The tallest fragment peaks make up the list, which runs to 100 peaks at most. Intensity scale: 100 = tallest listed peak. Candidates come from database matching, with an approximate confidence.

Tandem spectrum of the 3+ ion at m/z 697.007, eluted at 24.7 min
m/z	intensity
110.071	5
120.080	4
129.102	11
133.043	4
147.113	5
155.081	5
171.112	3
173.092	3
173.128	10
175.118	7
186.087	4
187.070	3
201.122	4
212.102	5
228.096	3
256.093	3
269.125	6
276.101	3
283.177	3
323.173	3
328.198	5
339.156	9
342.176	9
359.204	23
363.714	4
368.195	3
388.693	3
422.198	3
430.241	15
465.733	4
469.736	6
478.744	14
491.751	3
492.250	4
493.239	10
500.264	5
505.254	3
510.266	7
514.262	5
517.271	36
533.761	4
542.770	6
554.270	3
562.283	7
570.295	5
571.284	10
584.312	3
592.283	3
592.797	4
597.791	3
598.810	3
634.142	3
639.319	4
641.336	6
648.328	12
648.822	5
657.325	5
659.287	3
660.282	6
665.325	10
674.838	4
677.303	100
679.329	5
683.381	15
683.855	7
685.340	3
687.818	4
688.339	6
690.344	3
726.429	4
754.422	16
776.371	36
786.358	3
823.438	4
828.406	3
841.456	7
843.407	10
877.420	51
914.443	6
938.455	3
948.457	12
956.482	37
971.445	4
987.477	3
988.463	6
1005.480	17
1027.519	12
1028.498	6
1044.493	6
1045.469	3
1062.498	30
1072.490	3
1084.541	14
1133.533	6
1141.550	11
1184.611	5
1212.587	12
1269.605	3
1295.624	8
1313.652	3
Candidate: LGGREGLASDAGGATVC[Carbamidomethyl]SAPSR
P(correct): 0.99
Cleavages seen: 18 of 21; Neutral mass: 2087.999 Da; Residues whose order the peaks leave open: G3-G6
Assignments:
133.04 immonium C(cam)
155.08 internal-AT-H2O
171.11 b2
173.09 internal-AT
173.13 internal-TV-CO
175.12 y1
186.09 internal-AGG
187.07 internal-EG
201.12 internal-TV
339.16 y6++
342.18 y3-NH3
359.20 y3
388.69 y7++
430.24 y4
465.73 y9-H2O++
469.74 b10-H2O++
478.74 b10++
505.25 b11-H2O++
514.26 b11++
517.27 y5
533.76 b12-H2O++
542.77 b12++
562.28 b13-H2O++
570.30 b6
571.28 b13++
597.79 b14-H2O++
648.33 b15-H2O++
648.82 b15-NH3++
657.33 b15++
659.29 y6-H2O
660.28 y6-NH3
677.30 y6
683.38 b7
726.43 a8
754.42 b8
776.37 y7
823.44 b9-H2O
841.46 b9
877.42 y8
914.44 b20++
938.46 b10-H2O
948.46 y9
956.48 b10
987.48 y10-H2O
988.46 y21++
1005.48 y10
1027.52 b11
1044.49 y11-H2O
1045.47 y11-NH3
1062.50 y11
1084.54 b12
1133.53 y12
1141.55 b13
1212.59 b14
1295.62 b15-H2O
1313.65 b15

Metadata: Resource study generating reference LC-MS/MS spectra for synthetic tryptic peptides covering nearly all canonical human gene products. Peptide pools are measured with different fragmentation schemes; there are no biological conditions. Conditions of this sample: run type: standard. These are HCD spectra. Sample: chemically synthesised peptides.